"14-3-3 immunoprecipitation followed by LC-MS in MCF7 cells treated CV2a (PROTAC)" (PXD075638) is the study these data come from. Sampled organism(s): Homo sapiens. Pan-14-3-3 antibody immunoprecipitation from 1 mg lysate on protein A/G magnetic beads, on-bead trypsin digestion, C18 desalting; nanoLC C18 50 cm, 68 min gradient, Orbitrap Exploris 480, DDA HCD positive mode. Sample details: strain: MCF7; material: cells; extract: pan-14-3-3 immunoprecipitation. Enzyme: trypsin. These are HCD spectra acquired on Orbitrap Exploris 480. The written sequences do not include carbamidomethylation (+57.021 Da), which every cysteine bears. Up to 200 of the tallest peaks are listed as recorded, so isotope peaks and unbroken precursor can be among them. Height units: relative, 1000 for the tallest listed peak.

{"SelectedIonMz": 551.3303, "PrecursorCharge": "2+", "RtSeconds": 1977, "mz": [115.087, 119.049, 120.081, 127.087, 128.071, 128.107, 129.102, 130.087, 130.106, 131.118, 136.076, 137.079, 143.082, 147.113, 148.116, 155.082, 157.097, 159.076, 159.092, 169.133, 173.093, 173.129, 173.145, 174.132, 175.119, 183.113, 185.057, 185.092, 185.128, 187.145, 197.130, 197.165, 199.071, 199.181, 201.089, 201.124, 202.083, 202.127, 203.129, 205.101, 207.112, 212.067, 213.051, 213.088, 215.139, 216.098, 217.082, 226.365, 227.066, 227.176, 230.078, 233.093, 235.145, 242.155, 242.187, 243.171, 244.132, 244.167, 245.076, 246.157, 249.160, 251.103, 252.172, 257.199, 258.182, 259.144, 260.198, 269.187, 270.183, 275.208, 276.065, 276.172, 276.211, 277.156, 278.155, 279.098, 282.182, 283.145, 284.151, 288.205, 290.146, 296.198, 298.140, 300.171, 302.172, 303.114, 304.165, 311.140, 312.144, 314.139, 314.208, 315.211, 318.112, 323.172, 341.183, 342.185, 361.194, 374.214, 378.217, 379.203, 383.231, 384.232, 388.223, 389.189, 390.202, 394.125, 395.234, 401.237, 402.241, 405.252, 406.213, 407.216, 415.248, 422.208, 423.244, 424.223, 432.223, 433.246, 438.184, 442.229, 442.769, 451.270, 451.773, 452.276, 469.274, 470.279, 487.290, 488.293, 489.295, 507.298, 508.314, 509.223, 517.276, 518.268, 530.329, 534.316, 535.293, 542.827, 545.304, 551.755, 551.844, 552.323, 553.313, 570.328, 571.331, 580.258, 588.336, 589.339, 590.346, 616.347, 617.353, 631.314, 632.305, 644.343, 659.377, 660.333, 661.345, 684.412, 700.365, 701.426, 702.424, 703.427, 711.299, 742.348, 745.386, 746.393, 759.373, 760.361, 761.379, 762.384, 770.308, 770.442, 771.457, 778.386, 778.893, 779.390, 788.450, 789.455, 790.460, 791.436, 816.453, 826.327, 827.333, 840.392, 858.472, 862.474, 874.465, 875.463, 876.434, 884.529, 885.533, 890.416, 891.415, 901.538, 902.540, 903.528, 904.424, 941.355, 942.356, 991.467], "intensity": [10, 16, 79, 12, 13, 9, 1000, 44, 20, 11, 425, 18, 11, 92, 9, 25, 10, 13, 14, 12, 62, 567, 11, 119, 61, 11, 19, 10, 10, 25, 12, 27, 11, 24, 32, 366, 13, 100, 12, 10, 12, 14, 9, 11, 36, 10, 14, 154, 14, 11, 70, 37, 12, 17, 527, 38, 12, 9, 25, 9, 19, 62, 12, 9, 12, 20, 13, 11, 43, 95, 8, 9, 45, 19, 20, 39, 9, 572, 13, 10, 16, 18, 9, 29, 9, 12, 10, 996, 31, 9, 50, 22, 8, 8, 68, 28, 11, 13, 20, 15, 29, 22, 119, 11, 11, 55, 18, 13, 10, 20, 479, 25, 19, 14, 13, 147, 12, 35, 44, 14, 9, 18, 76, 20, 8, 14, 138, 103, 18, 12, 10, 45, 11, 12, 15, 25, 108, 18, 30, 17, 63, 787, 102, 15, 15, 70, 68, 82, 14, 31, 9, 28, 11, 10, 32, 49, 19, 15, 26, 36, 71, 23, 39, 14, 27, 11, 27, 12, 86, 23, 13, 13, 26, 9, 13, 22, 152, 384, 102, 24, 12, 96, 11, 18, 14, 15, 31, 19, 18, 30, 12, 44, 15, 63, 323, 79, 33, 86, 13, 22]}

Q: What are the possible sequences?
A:
1. SLLSLTPDKK, very high

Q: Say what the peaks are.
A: y1-H2O = 129.102, y1-NH3 = 130.087, y1-H2O 13C = 130.106, y1 = 147.113, y1 13C = 148.116, a2 = 173.129, a2 13C = 174.132, b2-H2O = 183.113, b2 = 201.124, b2 13C = 202.127, b2 13C2 = 203.129, y2-H2O = 257.199, y2-NH3 = 258.182, y2 = 275.208, b3-H2O = 296.198, b3 = 314.208, b3 13C = 315.211, b4-H2O = 383.231, b4 = 401.237, y8++ = 451.270, y4-H2O = 469.274, y4 = 487.290, y5-H2O = 570.328, y5 = 588.336, y6 = 701.426, y7-H2O = 770.442, y7 = 788.450, y8 = 901.538